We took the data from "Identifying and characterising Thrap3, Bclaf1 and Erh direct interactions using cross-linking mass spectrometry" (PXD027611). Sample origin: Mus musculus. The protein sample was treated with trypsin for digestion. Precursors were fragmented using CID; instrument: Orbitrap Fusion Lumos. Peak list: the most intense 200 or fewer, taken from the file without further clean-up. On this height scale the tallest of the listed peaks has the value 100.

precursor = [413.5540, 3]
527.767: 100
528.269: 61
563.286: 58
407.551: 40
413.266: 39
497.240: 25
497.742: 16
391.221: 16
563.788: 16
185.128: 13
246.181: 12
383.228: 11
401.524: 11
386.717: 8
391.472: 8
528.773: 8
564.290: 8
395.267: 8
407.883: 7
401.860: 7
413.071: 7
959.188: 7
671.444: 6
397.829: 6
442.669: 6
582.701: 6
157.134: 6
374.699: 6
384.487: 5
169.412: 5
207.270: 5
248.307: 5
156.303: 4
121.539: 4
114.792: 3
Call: IASDSHRPEVK, 85%
Precursor error: -1.1 ppm
Intensity explained: 70%
Cleavages seen: 3 of 10
Source protein: Bcl-2-associated transcription factor 1 (Bclaf1, Q8K019)
Protein positions: 536-546
Organism: Mus musculus
Precursor neutral mass: 1237.640 Da
Ions assigned: 157.13 -> a2; 185.13 -> b2; 246.18 -> y2; 391.22 -> internal-HRP; 407.55 -> prec-H2O^3; 407.88 -> prec-H2O^3+i; 497.24 -> b9^2; 497.74 -> b9^2+i; 527.77 -> y9^2; 528.27 -> y9^2+i; 528.77 -> y9^2+2i; 563.29 -> y10^2; 563.79 -> y10^2+i; 564.29 -> y10^2+2i